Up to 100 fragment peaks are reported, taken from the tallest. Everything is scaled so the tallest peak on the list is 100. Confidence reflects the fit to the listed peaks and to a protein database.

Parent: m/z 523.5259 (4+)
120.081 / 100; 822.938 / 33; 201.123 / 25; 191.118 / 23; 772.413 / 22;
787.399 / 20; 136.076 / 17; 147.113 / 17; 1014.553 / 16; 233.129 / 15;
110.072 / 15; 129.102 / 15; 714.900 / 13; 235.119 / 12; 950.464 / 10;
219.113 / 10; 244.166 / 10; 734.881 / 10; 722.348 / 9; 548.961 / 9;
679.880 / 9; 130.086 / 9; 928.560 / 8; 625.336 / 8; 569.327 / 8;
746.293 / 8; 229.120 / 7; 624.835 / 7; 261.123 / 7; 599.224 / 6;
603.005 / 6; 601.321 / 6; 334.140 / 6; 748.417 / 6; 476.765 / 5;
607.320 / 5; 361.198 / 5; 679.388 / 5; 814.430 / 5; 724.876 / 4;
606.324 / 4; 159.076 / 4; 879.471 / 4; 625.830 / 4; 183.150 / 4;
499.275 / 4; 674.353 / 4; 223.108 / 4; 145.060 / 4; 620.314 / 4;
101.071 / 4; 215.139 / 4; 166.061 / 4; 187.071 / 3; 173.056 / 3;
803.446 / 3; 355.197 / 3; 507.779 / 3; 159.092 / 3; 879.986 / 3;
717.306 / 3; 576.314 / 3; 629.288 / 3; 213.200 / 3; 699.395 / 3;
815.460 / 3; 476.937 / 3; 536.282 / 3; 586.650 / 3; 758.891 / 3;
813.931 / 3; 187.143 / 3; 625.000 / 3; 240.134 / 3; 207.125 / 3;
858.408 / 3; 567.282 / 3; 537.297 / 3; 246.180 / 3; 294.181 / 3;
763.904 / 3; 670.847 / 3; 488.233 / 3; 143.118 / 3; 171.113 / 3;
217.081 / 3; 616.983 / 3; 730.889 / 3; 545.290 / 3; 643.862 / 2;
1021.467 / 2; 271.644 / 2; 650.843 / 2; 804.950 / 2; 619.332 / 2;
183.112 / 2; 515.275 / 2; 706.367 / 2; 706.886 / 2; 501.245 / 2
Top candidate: FADLTDAASRN(+0.98)AELLRQAK
Confidence: 95%
Competing matches: nothing close
PTMs: deamidation on N11
Calculated monoisotopic mass: 2090.0756 Da
Precursor error: -0.5 ppm
Intensity explained: 49%
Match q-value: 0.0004
Measured neutral mass: 2090.074 Da
Ions assigned: 101.071 is immonium Q | 120.081 is immonium F | 129.102 is y1-H2O | 130.086 is y1-NH3 | 147.113 is y1 | 159.076 is int AS | 187.071 is int AD | 187.143 is int LT-CO | 191.118 is a2 | 201.123 is y2-NH3 | 215.139 is int LT | 217.081 is int TD | 219.113 is b2 | 229.120 is int DL | 334.140 is b3 | 476.937 is y13+++ | 515.275 is y14+++ | 548.961 is y15+++ | 586.650 is y16+++ | 625.000 is y17+++ | 643.862 is y11++ | 679.388 is y12++ | 714.900 is y13++ | 763.904 is y14-NH3++ | 772.413 is y14++ | 813.931 is y15-H2O++ | 814.430 is y15-NH3++ | 822.938 is y15++ | 928.560 is y8

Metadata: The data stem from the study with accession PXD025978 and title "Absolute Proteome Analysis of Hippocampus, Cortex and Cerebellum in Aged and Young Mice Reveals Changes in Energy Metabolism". In terms of species, the sample is from Mus musculus. Conditions of this sample: strain: C57BL/10J; extract: SDS lysate, MED FASP LysC and trypsin digest. Protease: trypsin. Fragmentation: HCD; instrument: Q Exactive HF.